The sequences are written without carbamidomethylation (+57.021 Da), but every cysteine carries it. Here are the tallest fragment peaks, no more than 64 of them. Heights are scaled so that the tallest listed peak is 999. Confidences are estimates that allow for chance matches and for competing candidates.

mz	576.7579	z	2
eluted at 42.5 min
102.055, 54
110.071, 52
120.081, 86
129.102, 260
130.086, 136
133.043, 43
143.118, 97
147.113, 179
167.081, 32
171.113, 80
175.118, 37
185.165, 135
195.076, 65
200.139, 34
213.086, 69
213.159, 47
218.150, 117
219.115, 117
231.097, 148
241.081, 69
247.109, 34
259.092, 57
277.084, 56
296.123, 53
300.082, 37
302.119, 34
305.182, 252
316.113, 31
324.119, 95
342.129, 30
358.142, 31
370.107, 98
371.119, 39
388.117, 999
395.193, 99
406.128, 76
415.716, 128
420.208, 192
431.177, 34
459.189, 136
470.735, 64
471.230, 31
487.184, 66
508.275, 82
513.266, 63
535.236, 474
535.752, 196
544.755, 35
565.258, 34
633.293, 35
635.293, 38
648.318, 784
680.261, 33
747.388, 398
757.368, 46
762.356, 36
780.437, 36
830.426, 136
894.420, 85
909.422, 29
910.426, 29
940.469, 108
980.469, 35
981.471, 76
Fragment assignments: 388.117: b3-H2O, 648.318: y6, 535.236: y5, 747.388: y7, 129.102: y1-H2O, 305.182: y3, 420.208: y4, 147.113: y1, 231.097: a2, 130.086: y1-NH3, 830.426: y8-CH4SO, 185.165: int(VL-CO), 218.150: y2, 219.115: int(M(ox)V-CO), 894.420: y8, 406.128: b3, 241.081: b2-H2O, 487.184: b4-H2O, 259.092: b2, 277.084: int(EM(ox)), 102.055: a1, 213.159: int(VL), 544.755: p-CH4SO^2+, 247.109: int(M(ox)V), 200.139: y2-H2O, 431.177: int(LDDS), 342.129: b3-CH4SO
Candidates, best first: {"EEM(ox)VLDDSAK": "99%"}
PTMs: oxidation on M3 | Theoretical neutral mass: 1151.5016 Da | Bonds covered: 8 of 9 | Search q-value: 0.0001 | Source protein: Sarcoplasmic/endoplasmic reticulum calcium ATPase 1 (Atp2a1, Q8R429) | Position in protein: 574-583 | Organism: Mus musculus | Residues the ladder does not order: none

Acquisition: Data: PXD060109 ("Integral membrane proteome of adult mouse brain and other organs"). Sample species: Mus musculus. Experimental condition: genotype: wild type; material: skeletal muscle; extract: integral membrane fraction (carbonate-extracted); time: adult. Digestion of the proteins employed trypsin.